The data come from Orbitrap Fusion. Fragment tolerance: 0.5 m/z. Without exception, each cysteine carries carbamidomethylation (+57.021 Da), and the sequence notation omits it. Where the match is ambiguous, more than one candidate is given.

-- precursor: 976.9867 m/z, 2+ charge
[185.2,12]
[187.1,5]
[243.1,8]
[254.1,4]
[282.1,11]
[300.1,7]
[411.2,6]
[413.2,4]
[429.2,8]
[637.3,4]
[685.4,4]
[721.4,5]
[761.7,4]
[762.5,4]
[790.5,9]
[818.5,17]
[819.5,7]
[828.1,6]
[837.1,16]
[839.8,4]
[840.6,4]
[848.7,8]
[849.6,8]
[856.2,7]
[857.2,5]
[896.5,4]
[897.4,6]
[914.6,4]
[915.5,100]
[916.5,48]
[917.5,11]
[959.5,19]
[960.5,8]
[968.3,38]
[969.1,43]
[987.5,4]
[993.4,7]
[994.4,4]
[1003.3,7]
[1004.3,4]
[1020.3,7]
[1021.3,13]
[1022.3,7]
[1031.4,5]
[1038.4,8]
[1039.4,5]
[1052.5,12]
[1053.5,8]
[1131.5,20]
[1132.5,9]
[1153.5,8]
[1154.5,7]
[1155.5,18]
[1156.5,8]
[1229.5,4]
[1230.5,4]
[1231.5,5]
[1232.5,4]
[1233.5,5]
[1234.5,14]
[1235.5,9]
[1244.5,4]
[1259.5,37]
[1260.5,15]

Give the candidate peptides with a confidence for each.
  QNMGPSGQTHPPPQTLPR[Label:13C(6)15N(4)] [0.99]

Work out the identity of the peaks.
185.2 (y1), 243.1 (b2), 282.1 (y2), 413.2 (b4-H2O), 721.4 (y6), 790.5 (y15 2+), 818.5 (y7), 819.5 (y7 13C), 897.4 (y8-H2O), 915.5 (y8), 916.5 (y8 13C), 968.3 (precursor-H2O 2+), 1020.3 (b10-H2O), 1021.3 (b10-NH3), 1022.3 (b10-NH3 13C), 1038.4 (b10), 1039.4 (b10 13C), 1052.5 (y9), 1053.5 (y9 13C), 1232.5 (b12)

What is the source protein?
RNA-binding protein 12 (RBM12, Q9NTZ6), residues 393 to 410.